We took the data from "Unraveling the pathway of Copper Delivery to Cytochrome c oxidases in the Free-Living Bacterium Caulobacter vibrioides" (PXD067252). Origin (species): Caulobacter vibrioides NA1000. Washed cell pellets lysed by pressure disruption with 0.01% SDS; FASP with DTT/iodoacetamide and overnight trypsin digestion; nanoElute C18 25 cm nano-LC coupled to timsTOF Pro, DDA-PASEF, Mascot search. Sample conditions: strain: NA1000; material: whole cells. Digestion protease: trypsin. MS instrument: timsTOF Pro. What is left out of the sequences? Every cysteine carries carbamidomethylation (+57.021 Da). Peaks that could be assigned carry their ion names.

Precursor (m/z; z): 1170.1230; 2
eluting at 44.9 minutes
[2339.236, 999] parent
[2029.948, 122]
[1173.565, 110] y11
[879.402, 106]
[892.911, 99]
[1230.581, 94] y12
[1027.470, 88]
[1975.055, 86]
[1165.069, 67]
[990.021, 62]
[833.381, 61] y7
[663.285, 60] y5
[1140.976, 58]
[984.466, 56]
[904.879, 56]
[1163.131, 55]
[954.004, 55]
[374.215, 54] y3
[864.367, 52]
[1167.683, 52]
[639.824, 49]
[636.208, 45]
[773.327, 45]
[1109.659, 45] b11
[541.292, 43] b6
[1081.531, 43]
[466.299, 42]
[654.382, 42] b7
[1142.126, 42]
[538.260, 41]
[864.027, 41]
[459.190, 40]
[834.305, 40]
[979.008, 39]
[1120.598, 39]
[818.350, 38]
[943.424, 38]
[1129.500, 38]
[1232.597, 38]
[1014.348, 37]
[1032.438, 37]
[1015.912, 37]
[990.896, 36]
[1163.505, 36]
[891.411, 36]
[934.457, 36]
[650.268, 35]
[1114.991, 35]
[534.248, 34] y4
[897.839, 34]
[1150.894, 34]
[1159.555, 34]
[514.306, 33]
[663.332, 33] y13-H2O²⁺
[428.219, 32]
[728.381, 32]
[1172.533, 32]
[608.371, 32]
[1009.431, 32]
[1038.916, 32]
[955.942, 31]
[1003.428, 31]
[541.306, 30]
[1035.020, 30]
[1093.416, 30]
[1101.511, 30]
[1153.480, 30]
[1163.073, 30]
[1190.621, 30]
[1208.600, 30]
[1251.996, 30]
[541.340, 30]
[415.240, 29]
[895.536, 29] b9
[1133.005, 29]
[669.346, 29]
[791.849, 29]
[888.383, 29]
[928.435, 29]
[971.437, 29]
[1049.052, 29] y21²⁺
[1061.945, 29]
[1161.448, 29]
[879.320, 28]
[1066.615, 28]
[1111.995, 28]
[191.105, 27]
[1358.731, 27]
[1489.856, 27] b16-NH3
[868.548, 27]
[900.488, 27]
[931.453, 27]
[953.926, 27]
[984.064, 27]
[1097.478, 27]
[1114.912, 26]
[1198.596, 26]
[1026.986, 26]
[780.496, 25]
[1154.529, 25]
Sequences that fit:
  IEAAGVLLQTLGPGSVGLECAQR: probable, 90%
Modified residues: only the fixed ones
Theoretical neutral mass: 2338.2315 Da
Error: -0.0 ppm
Backbone bonds with an ion: 10 of 22
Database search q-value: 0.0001
From protein: histidine kinase (phyK, A0A0H3CDH4)
Position in protein: 68-90
Observed mass: 2338.231 Da
Order not fixed by the main ion series: I1-E2, A3-V6, L8-Q9, T10-L11, P13-V16, G17-L18, A21-R23